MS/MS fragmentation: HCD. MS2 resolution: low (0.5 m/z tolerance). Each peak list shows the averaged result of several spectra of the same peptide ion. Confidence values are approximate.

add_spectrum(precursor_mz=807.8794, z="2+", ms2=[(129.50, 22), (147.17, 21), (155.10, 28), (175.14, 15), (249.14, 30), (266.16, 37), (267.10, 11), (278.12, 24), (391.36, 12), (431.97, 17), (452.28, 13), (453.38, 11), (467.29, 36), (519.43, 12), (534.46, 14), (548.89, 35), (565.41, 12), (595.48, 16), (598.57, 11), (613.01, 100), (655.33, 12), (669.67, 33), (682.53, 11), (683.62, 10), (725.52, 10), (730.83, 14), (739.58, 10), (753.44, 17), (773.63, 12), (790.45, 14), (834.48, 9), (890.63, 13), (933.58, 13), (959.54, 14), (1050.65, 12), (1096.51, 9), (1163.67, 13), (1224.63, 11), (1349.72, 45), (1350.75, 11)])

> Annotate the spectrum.
y1 +K at 147.17 | y2 +M at 278.12 | y3 +I at 391.36 | y4 +Q at 519.43 | y5 +Y at 682.53 | y6 +A at 753.44 | y7 +H at 890.63 | y8 +C(cam) at 1050.65 | y9 +I at 1163.67 | y11 +AD at 1349.72 | y12(2+) +Q at 739.58 | b2 +HQ at 266.16 | b4 +AD at 452.28 | b5 +I at 565.41 | b6 +C(cam) at 725.52 | b7(2+) +H at 431.97 | b8 +A at 933.58 | b8(2+) at 467.29 | b9 +Y at 1096.51 | b9(2+) at 548.89 | b10 +Q at 1224.63 | b10(2+) at 613.01 | b11(2+) +I at 669.67 | b2-NH3 at 249.14 | a7 at 834.48 | y11 M+1 at 1350.75

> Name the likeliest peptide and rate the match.
HQADIC(cam)HAYQIMK
Reliability: firm